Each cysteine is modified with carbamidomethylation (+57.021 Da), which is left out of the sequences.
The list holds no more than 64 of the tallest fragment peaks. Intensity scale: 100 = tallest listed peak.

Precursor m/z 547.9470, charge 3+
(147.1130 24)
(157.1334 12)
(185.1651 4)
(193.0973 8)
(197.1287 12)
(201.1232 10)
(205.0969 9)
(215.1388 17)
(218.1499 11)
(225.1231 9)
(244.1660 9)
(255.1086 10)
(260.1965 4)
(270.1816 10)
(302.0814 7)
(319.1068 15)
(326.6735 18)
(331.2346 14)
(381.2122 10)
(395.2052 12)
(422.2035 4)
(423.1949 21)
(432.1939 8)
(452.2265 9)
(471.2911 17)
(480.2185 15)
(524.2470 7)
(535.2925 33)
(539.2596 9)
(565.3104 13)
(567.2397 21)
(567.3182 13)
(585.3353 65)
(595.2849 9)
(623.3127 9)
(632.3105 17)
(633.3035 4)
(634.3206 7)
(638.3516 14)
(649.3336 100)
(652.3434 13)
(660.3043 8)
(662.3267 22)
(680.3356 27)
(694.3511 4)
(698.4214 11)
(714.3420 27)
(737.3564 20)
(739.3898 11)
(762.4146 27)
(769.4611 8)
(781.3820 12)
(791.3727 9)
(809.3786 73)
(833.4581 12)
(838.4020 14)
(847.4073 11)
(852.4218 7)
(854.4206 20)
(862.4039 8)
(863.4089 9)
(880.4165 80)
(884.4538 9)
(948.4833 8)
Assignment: ADVHGSLEAINGM[Oxidation]LAK [98%]
Mods: oxidation on M13
Monoisotopic mass: 1640.8192 Da
Organism: Bdellovibrio bacteriovorus
Neutral mass: 1640.819 Da
Assignments: 147.11 = y1 +K | 218.15 = y2 +A | 331.23 = y3 +L | 535.29 = y5 +GM[Oxidation] | 649.33 = y6 +N | 762.41 = y7 +I | 833.46 = y8 +A | 423.19 = b4 | 480.22 = b5 +G | 680.34 = b7 +SL | 809.38 = b8 +E | 880.42 = b9 +A | 201.12 = y2-NH3 | 471.29 = y5-CH4SO | 585.34 = y6-CH4SO | 632.31 = y6-NH3 | 698.42 = y7-CH4SO | 769.46 = y8-CH4SO | 662.33 = b7-H2O | 791.37 = b8-H2O | 862.40 = b9-H2O | 395.21 = a4 | 452.23 = a5 | 652.34 = a7 | 781.38 = a8 | 852.42 = a9 | 319.11 = NGM[Oxidation] internal | 432.19 = INGM[Oxidation] internal

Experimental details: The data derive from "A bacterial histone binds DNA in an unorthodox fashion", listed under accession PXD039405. Sample conditions: organism: Bdellovibrio bacteriovorus; material: cells; extract: whole cell extract; method: Q Exactive, HCD, 120 min gradient. Proteolysis: trypsin. The fragments were produced by HCD.